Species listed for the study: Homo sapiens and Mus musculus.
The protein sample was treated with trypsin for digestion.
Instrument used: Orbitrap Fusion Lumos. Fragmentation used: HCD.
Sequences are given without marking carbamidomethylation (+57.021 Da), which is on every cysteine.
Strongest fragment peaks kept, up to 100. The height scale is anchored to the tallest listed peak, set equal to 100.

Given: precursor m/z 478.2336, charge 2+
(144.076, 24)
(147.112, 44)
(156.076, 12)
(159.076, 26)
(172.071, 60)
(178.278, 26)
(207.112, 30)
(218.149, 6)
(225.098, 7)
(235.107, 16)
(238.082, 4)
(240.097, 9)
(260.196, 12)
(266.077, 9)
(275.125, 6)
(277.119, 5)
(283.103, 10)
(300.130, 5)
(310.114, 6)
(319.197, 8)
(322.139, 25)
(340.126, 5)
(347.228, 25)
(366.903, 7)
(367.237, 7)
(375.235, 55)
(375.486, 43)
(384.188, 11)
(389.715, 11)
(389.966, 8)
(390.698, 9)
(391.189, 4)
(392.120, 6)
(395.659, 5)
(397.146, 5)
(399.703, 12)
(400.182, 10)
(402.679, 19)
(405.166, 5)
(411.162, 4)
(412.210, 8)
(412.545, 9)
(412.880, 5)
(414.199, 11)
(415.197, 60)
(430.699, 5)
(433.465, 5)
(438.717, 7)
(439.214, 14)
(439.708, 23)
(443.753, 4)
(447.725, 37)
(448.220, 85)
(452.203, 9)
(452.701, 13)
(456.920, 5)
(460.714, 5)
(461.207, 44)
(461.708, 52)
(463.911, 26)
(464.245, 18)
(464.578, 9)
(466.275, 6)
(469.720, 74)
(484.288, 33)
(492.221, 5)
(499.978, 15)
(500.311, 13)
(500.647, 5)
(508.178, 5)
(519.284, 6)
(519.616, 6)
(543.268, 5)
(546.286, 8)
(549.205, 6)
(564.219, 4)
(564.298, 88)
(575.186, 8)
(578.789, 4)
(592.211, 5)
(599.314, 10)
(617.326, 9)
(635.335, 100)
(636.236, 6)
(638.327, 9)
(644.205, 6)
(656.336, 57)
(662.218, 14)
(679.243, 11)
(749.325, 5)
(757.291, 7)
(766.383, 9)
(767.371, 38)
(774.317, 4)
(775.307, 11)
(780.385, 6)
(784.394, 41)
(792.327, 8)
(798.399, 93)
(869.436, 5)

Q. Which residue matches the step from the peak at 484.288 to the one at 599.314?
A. Here the gap is 115.026, a match for aspartate (D) with its residue mass of 115.027.

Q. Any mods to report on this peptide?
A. The answer is yes: carbamylation on the N-terminus.

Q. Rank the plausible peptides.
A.
1. [+43.0058]-QQGDHSLK (confidence 0.85)

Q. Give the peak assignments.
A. 144.076 -> a_1; 147.112 -> y_1; 172.071 -> b_1; 260.196 -> y_2; 283.103 -> b_2-NH3; 300.130 -> b_2; 310.114 -> int(GDH); 340.126 -> b_3-NH3; 347.228 -> y_3; 384.188 -> y_7-NH3 2+; 397.146 -> int(GDHS); 466.275 -> y_4-H2O; 469.720 -> prec-NH3 2+; 484.288 -> y_4; 592.211 -> b_5-NH3; 599.314 -> y_5; 638.327 -> y_6-H2O; 656.336 -> y_6; 679.243 -> b_6-NH3; 766.383 -> y_7-H2O; 767.371 -> y_7-NH3; 784.394 -> y_7; 792.327 -> b_7-NH3

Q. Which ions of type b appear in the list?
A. b1 and b2.